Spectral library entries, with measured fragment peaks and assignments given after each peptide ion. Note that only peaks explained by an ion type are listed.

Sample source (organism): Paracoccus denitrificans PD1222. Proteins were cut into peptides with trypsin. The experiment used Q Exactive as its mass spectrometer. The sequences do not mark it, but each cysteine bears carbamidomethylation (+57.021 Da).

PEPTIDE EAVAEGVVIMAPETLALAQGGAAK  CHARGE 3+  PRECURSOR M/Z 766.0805
1226.680 100 y13+;
786.448 98 y9+;
602.328 94 y7+;
715.411 77 y8+;
201.087 59 b2+;
1070.547 56 b11+;
755.397 51 b8+;
310.139 50 PET-H2O internal;
403.230 48 y5+;
227.103 48 PE internal;
531.290 44 y6+;
300.156 42 b3+;
656.321 39 b7+;
868.479 39 b9+;
1000.585 35 y11+;
899.531 29 y10+;
187.144 29 TL-CO internal;
613.843 24 y13++;
173.092 23 a2+;
215.140 22 TL internal;
328.151 22 PET internal;
557.261 22 b6+;
282.145 20 b3-H2O+;
199.108 20 PE-CO internal;
1297.712 20 y14+;
286.177 19 TLA internal;
371.194 19 b4+;
737.384 18 b8-H2O+;
514.262 18 y6-NH3+;
256.165 17 GVV internal;
638.317 16 b7-H2O+;
512.275 16 PETLA internal;
218.150 16 y2+
Confidence: firm

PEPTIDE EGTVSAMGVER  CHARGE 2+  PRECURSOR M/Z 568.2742
749.362 100 y7+;
662.329 33 y6+;
591.292 30 y5+;
460.252 30 y4+;
270.109 27 b3-H2O+;
175.119 19 y1+;
848.429 19 y8+;
288.119 16 b3+;
173.129 14 TV-CO internal;
187.072 12 b2+;
369.177 11 b4-H2O+;
169.061 8 b2-H2O+;
84.045 6 immonium E-H2O;
129.103 6 GV-CO internal;
304.163 6 y2+;
456.209 5 b5-H2O+;
102.056 5 a1+;
201.124 5 TV internal;
159.077 4 a2+;
731.352 4 y7-H2O+;
240.135 4 GTV-H2O internal;
187.108 4 VS internal;
949.476 3 y9+;
287.136 3 y2-NH3+;
169.097 3 VS-H2O internal;
466.238 3 y9-H2O++;
359.193 3 TVSA internal;
260.124 2 a3+;
258.145 2 GTV internal;
1006.505 2 y10+;
158.093 1 y1-NH3+;
104.053 1 immonium M;
157.098 1 GV internal;
112.087 1 immonium R-NH3
Confidence: firm

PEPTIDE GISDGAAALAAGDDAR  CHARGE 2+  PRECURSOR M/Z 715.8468
675.306 100 y7+;
859.428 97 y9+;
930.464 88 y10+;
246.156 84 y2+;
788.390 83 y8+;
143.118 78 a2+;
604.269 58 y6+;
171.113 39 b2+;
533.233 37 y5+;
1058.522 26 y12+;
361.183 24 y3+;
1260.580 22 y14+;
175.119 22 y1+;
1001.500 18 y11+;
173.129 15 IS-CO internal;
1173.552 13 y13+;
201.124 13 IS internal;
258.145 13 b3+;
331.124 11 SDGA internal;
260.088 11 SDG internal;
625.294 11 b8-H2O+;
643.306 11 b8+;
572.269 10 b7+;
459.181 10 y4-NH3+;
473.238 9 a6+;
244.093 9 DGA internal;
554.256 8 b7-H2O+;
483.225 7 b6-H2O+;
271.142 7 GAAA internal;
544.276 6 a7+;
501.232 6 b6+;
200.103 6 GAA internal;
373.173 6 b4+;
203.066 5 SD internal
Confidence: firm

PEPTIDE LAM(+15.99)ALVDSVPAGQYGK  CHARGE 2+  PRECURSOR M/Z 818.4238
720.367 100 y7+;
1021.500 42 y10+;
1120.561 42 y11+;
403.201 40 b4+;
332.164 39 b3+;
219.080 21 AM(+15.99) internal;
226.119 18 PAG internal;
290.117 17 AM(+15.99)A internal;
516.286 16 b5+;
1233.658 15 y12+;
452.285 15 b5-CH4SO+;
169.134 9 VP-CO internal;
354.177 8 PAGQ internal;
367.198 8 y3+;
488.291 8 a5+;
906.468 7 y9+;
204.135 6 y2+;
197.129 6 VP internal;
375.208 6 a4+;
129.102 6 y1-H2O+;
147.112 5 y1+;
185.129 5 b2+;
552.274 5 y5+;
169.097 5 PA internal
Confidence: firm